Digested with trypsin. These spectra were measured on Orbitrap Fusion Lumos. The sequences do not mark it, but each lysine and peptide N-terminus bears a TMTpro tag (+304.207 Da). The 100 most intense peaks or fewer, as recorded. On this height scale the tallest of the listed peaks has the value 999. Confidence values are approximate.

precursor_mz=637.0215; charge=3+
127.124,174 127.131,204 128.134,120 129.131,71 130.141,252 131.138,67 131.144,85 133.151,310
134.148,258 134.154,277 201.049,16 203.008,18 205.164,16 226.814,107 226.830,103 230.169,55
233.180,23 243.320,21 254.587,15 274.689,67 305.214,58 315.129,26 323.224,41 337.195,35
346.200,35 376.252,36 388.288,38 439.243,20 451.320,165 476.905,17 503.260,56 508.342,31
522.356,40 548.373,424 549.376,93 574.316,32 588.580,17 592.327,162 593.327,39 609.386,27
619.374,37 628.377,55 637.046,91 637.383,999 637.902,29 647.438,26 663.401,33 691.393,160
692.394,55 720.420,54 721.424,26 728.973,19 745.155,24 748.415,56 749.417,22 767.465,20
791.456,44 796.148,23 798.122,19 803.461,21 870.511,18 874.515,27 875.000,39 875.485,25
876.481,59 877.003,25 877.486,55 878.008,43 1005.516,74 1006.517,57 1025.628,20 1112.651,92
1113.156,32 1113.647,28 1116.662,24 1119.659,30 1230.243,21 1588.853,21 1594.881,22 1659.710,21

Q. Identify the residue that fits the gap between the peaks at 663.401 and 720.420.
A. The step is 57.019; glycine (G) has residue mass 57.021 and matches it.

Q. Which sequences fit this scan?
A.
1. GETVGQELAGN(deam)PK, probability 99%

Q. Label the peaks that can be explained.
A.
- 127.12: reporter
- 127.13: reporter
- 128.13: reporter
- 129.13: reporter
- 130.14: reporter
- 131.14: reporter
- 131.14: reporter
- 133.15: reporter
- 134.15: reporter
- 134.15: reporter
- 274.69: y2++
- 305.21: tag ion
- 315.13: internal GQE
- 451.32: y1+
- 548.37: y2+
- 549.38: y2+ iso1
- 574.32: b3-H2O+
- 592.33: b3+
- 593.33: b3+ iso1
- 663.40: y3+
- 691.39: b4+
- 692.39: b4+ iso1
- 720.42: y4+
- 721.42: y4+ iso1
- 748.42: b5+
- 749.42: b5+ iso1
- 791.46: y5+
- 876.48: b6+
- 877.49: b6+ iso1
- 1005.52: b7+
- 1006.52: b7+ iso1

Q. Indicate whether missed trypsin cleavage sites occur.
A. None were missed.